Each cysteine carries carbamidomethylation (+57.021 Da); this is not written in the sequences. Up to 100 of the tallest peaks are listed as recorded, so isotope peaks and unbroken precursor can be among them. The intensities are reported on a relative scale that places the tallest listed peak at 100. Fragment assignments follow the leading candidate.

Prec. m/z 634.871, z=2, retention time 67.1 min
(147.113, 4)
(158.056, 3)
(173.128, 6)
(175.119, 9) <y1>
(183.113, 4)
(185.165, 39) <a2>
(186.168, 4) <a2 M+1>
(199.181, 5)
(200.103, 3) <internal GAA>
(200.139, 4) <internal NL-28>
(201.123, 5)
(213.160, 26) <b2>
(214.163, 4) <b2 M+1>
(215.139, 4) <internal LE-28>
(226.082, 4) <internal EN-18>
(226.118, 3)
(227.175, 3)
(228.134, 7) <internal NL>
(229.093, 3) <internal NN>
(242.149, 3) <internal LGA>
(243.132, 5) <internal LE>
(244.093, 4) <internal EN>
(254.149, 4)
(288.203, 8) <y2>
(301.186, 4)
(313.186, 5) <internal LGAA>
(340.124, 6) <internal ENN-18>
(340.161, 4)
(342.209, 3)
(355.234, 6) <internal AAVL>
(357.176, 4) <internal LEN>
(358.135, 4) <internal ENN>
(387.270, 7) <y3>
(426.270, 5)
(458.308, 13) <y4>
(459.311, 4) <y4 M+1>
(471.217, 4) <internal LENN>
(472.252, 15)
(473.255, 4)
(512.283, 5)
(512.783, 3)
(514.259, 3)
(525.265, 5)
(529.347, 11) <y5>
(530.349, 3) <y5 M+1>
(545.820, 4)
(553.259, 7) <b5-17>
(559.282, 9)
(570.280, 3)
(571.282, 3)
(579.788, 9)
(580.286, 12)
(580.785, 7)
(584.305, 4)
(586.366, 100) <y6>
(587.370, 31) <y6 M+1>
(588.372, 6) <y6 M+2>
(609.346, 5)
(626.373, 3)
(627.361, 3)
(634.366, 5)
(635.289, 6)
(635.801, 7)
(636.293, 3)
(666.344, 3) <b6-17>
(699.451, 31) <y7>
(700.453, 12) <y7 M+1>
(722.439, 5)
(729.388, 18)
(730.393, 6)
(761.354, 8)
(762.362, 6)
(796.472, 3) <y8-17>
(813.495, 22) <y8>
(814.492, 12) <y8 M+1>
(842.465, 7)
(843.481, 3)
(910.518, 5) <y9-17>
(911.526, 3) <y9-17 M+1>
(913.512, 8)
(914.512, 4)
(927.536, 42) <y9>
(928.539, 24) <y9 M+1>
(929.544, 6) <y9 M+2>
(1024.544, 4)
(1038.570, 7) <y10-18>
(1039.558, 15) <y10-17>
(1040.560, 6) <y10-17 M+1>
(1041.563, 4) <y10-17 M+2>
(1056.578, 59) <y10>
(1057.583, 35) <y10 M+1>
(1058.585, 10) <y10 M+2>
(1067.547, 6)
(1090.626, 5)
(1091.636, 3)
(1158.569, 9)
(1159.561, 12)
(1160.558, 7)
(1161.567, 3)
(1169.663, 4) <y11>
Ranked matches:
1) VLENNLGAAVLR (99%)
Modifications: none
Formula: C55H97N17O17
Theoretical neutral mass: 1267.7248 Da
Intensity explained: 69%
Source protein: Methionine adenosyltransferase 2 subunit beta (MAT2B, Q9NZL9)
Protein positions: 170-181
Species: Homo sapiens

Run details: This sample is of Homo sapiens origin. For these spectra the fragmentation method was HCD.